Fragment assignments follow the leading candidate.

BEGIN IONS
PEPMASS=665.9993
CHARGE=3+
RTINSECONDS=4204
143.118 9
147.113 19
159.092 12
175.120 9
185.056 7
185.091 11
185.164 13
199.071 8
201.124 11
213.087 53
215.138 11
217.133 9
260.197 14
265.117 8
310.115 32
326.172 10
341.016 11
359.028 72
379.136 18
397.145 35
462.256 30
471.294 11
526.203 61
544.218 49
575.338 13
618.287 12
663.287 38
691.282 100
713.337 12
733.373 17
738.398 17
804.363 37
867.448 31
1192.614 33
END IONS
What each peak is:
147.11,y1 +K
260.20,y2 +I
462.26,y4 +SD
575.34,y5 +L
738.40,y6 +Y
867.45,y7 +E
1192.61,y10 +PDI
310.12,b2 +(cam)-DH
397.15,b3 +S
544.22,b4 +F
691.28,b5 +F
804.36,b6 +I
379.14,b3-H2O
526.20,b4-H2O
663.29,a5
185.09,internal-PD-CO
201.12,internal-LS
213.09,internal-PD
326.17,internal-IPD
First choice: (cam)-DHSFFIPDIEYLSDIK
Probability: 0.75
Could also be: n/a

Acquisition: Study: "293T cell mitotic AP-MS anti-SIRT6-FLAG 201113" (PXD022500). Sample species: Homo sapiens. Sample details: strain: HEK293T; material: cells; treatment: paclitaxel (mitotic arrest); time: mitosis; medium: DMEM with 10% fetal bovine serum; extract: anti-FLAG immunoprecipitation, in-gel digest. Digestion was done with trypsin. Fragmentation was carried out by HCD, with Q Exactive HF as the instrument.